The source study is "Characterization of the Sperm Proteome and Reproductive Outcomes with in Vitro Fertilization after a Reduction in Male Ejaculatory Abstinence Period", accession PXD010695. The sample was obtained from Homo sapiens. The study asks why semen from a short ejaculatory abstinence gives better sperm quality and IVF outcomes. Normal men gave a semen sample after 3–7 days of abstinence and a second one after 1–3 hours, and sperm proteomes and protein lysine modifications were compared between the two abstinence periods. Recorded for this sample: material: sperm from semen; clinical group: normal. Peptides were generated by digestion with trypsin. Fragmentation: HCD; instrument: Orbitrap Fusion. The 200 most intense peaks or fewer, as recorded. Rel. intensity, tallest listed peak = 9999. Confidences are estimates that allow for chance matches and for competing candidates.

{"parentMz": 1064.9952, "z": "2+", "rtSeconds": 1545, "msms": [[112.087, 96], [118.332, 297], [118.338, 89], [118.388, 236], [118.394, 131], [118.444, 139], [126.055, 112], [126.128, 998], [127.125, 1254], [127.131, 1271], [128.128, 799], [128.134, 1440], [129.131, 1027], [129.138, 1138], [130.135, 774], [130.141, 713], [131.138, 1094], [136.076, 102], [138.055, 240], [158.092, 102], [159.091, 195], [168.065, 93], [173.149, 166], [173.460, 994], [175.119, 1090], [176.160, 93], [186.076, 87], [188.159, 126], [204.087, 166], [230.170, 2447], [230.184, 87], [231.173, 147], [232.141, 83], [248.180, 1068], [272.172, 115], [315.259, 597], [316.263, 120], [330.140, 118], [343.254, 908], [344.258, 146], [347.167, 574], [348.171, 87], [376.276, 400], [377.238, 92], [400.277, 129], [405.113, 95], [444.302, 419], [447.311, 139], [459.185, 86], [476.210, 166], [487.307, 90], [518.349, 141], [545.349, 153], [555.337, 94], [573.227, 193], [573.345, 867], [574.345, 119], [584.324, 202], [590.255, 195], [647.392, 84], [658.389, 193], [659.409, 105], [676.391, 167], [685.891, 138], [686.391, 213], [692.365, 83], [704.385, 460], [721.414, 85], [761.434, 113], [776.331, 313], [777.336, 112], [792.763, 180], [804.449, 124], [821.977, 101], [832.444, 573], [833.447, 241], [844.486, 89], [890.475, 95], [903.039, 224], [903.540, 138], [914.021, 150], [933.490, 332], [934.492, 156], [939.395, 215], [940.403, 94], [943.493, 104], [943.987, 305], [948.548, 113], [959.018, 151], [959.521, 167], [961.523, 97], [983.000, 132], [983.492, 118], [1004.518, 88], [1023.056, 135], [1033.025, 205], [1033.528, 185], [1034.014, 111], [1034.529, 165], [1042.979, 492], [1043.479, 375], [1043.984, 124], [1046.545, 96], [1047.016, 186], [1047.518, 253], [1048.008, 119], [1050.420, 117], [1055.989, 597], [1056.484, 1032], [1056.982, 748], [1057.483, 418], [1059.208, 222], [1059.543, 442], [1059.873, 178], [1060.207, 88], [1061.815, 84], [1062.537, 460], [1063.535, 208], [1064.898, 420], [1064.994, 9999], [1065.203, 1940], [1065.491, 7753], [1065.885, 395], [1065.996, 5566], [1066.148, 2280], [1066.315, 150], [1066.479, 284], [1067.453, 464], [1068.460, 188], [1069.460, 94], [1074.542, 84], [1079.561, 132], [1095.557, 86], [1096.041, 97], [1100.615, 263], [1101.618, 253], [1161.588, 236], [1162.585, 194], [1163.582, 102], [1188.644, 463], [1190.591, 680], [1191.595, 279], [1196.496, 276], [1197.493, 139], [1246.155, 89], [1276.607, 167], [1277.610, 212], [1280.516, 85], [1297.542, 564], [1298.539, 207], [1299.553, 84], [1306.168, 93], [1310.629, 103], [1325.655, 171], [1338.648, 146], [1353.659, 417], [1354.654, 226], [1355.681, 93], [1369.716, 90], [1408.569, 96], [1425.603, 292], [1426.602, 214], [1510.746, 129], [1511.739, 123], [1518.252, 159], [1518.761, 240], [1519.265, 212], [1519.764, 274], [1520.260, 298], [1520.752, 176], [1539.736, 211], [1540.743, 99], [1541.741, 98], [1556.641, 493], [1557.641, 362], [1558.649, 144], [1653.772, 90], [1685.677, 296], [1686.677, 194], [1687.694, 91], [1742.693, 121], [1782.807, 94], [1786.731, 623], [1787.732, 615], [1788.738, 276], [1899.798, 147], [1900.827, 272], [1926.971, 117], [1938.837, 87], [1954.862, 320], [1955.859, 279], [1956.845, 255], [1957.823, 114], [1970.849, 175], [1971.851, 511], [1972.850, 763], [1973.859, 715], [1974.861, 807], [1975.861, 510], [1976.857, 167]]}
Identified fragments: [(175.12, "y1 +R"), (347.17, "y3 +GD"), (476.21, "y4 +E"), (590.26, "y5 +N"), (776.33, "y6 +W"), (939.40, "y7 +Y"), (1067.45, "y8 +Q"), (1196.50, "y9 +E"), (1297.54, "y10 +T"), (1425.60, "y11 +Q"), (1556.64, "y12 +M"), (1685.68, "y13 +E"), (1786.73, "y14 +T"), (343.25, "b1 +[TMT6plex]-L"), (444.30, "b2 +T"), (573.35, "b3 +E"), (704.39, "b4 +M"), (832.44, "b5 +Q"), (933.49, "b6 +T"), (1062.54, "b7 +E"), (1190.59, "b8 +Q"), (1353.66, "b9 +Y"), (1539.74, "b10 +W"), (1653.77, "b11 +N"), (1782.81, "b12 +E"), (1954.86, "b14 +GD"), (158.09, "y1-17"), (330.14, "y3-17"), (459.19, "y4-17"), (573.23, "y5-17"), (1050.42, "y8-17"), (1280.52, "y10-17"), (1408.57, "y11-17"), (555.34, "b3-18"), (315.26, "a1"), (545.35, "a3"), (676.39, "a4"), (804.45, "a5"), (1325.66, "a9"), (1511.74, "a10"), (1055.99, "precursor-18^2"), (1056.48, "precursor-17^2"), (1064.99, "precursor^2"), (112.09, "Imm-R-17"), (136.08, "Imm-Y"), (159.09, "Imm-W"), (230.17, "intact tag"), (126.13, "reporter"), (127.13, "reporter"), (127.13, "reporter"), (128.13, "reporter"), (128.13, "reporter"), (129.13, "reporter"), (129.14, "reporter"), (130.14, "reporter"), (130.14, "reporter"), (131.14, "reporter"), (231.17, "intact tag isotope"), (316.26, "a1 isotope"), (344.26, "b1 isotope"), (348.17, "y3 isotope"), (574.35, "b3 isotope"), (777.34, "y6 isotope"), (833.45, "b5 isotope"), (934.49, "b6 isotope"), (940.40, "y7 isotope"), (1056.98, "precursor-17^2 isotope"), (1057.48, "precursor-17^2 2nd isotope"), (1063.54, "b7 isotope"), (1065.49, "precursor^2 isotope"), (1066.00, "precursor^2 2nd isotope"), (1068.46, "y8 isotope"), (1069.46, "y8 2nd isotope"), (1191.60, "b8 isotope"), (1197.49, "y9 isotope"), (1298.54, "y10 isotope"), (1299.55, "y10 2nd isotope"), (1354.65, "b9 isotope"), (1426.60, "y11 isotope"), (1540.74, "b10 isotope"), (1541.74, "b10 2nd isotope"), (1557.64, "y12 isotope"), (1558.65, "y12 2nd isotope"), (1686.68, "y13 isotope"), (1687.69, "y13 2nd isotope"), (1787.73, "y14 isotope"), (1788.74, "y14 2nd isotope"), (1955.86, "b14 isotope")]
Possible identities:
* [TMT6plex]-LTEMQTEQYWNEGDR (prob. 99%)
Molecular formula: C88[13C]4H138N23[15N]O32S; Calculated mass: 2127.9734 Da; Mass error: +1.1 ppm; Explained intensity: 68%; Backbone bonds with an ion: 13 of 14; Protein: AFG1-like ATPase (AFG1L, Q8WV93); Species: Homo sapiens; Measured neutral mass: 2127.976 Da; Stretches of unproven order: G13-D14